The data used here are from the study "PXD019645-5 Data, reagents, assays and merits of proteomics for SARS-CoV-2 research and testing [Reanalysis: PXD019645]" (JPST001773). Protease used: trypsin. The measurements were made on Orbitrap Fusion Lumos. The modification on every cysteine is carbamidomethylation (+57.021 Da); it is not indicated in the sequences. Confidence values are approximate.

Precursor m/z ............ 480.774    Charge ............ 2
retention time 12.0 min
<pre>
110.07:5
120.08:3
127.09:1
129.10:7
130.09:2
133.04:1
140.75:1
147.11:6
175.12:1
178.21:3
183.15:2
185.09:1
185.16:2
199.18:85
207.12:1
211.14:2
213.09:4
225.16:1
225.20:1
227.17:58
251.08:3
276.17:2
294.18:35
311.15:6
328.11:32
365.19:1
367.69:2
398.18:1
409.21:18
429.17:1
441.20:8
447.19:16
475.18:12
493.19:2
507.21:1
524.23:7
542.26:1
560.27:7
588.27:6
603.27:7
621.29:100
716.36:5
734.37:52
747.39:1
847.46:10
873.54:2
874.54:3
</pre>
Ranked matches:
- LLLPDDFK - 0.80
- LLIPDDFK - 0.20
The I/L forms fit the peaks equally well.
Peak labels for the first candidate: F immonium = 120.08 | y1-18 = 129.10 | y1-17 = 130.09 | y1 = 147.11 | internal-LP-28 = 183.15 | internal-PD-28 = 185.09 | a2 = 199.18 | internal-LP = 211.14 | internal-PD = 213.09 | b2 = 227.17 | y2-18 = 276.17 | y2 = 294.18 | y5^2+ = 311.15 | internal-PDD = 328.11 | y6^2+ = 367.69 | y3 = 409.21 | internal-LPDD = 441.20 | internal-PDDF = 475.18 | y4-17 = 507.21 | y4 = 524.23 | y5-18 = 603.27 | y5 = 621.29 | y6-18 = 716.36 | y6 = 734.37 | y7 = 847.46